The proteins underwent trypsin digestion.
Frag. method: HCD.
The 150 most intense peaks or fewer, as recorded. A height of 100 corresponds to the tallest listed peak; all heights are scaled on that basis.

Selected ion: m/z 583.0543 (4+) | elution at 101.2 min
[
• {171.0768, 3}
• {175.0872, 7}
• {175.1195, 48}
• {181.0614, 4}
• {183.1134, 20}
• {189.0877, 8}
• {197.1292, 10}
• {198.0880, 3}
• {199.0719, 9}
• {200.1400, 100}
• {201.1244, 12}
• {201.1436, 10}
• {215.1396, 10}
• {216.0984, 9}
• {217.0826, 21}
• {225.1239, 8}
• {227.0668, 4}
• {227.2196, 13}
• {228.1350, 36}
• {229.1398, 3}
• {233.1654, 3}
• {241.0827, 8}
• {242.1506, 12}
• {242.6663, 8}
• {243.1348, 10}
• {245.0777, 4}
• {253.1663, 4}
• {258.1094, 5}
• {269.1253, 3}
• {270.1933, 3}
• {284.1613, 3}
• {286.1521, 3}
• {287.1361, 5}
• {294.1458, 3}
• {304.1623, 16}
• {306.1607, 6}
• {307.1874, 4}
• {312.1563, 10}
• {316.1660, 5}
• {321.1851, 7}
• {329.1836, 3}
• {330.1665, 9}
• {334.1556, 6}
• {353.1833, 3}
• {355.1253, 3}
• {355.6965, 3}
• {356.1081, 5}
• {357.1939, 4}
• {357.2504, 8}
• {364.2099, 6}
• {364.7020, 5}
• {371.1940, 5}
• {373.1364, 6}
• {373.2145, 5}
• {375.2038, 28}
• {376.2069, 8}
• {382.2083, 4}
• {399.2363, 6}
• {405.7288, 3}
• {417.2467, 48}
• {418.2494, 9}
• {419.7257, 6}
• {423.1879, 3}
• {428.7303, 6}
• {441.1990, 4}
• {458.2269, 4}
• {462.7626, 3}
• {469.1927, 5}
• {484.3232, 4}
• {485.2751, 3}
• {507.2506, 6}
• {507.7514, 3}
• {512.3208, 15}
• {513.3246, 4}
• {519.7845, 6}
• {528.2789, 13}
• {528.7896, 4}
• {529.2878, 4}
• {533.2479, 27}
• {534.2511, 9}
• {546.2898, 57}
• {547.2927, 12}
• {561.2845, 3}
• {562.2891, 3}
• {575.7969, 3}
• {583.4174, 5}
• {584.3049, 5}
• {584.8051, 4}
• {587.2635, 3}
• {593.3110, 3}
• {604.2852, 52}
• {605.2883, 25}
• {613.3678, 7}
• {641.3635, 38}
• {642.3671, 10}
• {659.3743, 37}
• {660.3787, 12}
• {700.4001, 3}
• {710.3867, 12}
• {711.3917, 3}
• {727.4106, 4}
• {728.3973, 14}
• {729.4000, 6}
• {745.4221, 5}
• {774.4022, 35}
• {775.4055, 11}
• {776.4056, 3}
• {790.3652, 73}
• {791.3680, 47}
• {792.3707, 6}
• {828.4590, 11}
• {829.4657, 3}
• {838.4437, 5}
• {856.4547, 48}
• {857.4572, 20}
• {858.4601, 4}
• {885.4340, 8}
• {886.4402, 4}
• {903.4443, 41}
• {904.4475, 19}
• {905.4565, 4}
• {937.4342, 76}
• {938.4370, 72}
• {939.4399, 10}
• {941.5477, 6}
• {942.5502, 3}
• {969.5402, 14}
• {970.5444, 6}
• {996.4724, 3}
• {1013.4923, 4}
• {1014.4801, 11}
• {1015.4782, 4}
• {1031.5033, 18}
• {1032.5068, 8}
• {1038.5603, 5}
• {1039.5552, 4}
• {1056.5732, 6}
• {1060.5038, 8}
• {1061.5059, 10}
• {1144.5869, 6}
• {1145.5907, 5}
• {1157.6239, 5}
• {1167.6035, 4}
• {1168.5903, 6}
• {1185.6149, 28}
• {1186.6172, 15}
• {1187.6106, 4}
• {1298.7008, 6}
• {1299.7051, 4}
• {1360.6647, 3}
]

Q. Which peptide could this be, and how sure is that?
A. {"IRELESQLSELQEDLELER": 0.99}

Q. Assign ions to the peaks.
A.
| m/z | ion |
|---|---|
| 175.12 | y1 |
| 183.11 | internal LS-H2O |
| 189.09 | internal ES-CO |
| 198.09 | internal SQ-H2O |
| 199.07 | internal ES-H2O |
| 201.12 | internal LS |
| 215.14 | internal EL-CO |
| 216.10 | internal SQ |
| 217.08 | internal ES |
| 225.12 | internal EL-H2O |
| 227.07 | internal ED-H2O |
| 242.15 | internal QL |
| 243.13 | internal EL |
| 245.08 | internal ED |
| 253.17 | b2-NH3 |
| 258.11 | internal QE |
| 270.19 | b2 |
| 286.15 | y2-H2O |
| 287.14 | y2-NH3 |
| 304.16 | y2 |
| 312.16 | internal LES-H2O |
| 321.19 | b5(2+) |
| 329.18 | internal SQL |
| 330.17 | internal LES |
| 353.18 | internal ELQ-H2O |
| 355.13 | internal QED-H2O |
| 355.70 | b6-H2O(2+) |
| 364.70 | b6(2+) |
| 371.19 | internal ELQ |
| 373.14 | internal QED |
| 382.21 | b3-NH3 |
| 399.24 | b3 |
| 417.25 | y3 |
| 418.25 | y3 M+1 |
| 419.73 | b7-H2O(2+) |
| 428.73 | b7(2+) |
| 458.23 | internal LESQ |
| 484.32 | a4 |
| 485.28 | b8(2+) |
| 507.25 | y8-H2O(2+) |
| 507.75 | y8-H2O(2+) M+1 |
| 512.32 | b4 |
| 513.32 | b4 M+1 |
| 519.78 | b9-H2O(2+) |
| 528.28 | y4-H2O |
| 528.79 | b9(2+) |
| 529.29 | b9(2+) M+1 |
| 546.29 | y4 |
| 547.29 | y4 M+1 |
| 593.31 | b10(2+) |
| 613.37 | a5 |
| 641.36 | b5 |
| 642.37 | b5 M+1 |
| 659.37 | y5 |
| 660.38 | y5 M+1 |
| 700.40 | a6 |
| 710.39 | b6-H2O |
| 711.39 | b6-H2O M+1 |
| 728.40 | b6 |
| 729.40 | b6 M+1 |
| 774.40 | y6 |
| 775.41 | y6 M+1 |
| 776.41 | y6 M+2 |
| 828.46 | a7 |
| 829.47 | a7 M+1 |
| 838.44 | b7-H2O |
| 856.45 | b7 |
| 857.46 | b7 M+1 |
| 858.46 | b7 M+2 |
| 885.43 | y7-H2O |
| 886.44 | y7-H2O M+1 |
| 903.44 | y7 |
| 904.45 | y7 M+1 |
| 905.46 | y7 M+2 |
| 941.55 | a8 |
| 942.55 | a8 M+1 |
| 969.54 | b8 |
| 970.54 | b8 M+1 |
| 1013.49 | y8-H2O |
| 1014.48 | y8-NH3 |
| 1015.48 | y8-NH3 M+1 |
| 1031.50 | y8 |
| 1032.51 | y8 M+1 |
| 1038.56 | b9-H2O |
| 1039.56 | b9-H2O M+1 |
| 1056.57 | b9 |
| 1144.59 | y9 |
| 1145.59 | y9 M+1 |
| 1157.62 | a10 |
| 1167.60 | b10-H2O |
| 1168.59 | b10-NH3 |
| 1185.61 | b10 |
| 1186.62 | b10 M+1 |
| 1187.61 | b10 M+2 |
| 1298.70 | b11 |
| 1299.71 | b11 M+1 |
| 1360.66 | y11 |

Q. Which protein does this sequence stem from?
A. Myosin-9 isoform X1 (myh9b, A0AC58J082), residues 1109 to 1127.

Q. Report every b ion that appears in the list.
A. b2, b3, b4, b5, b6, b7, b8, b9, b10 and b11.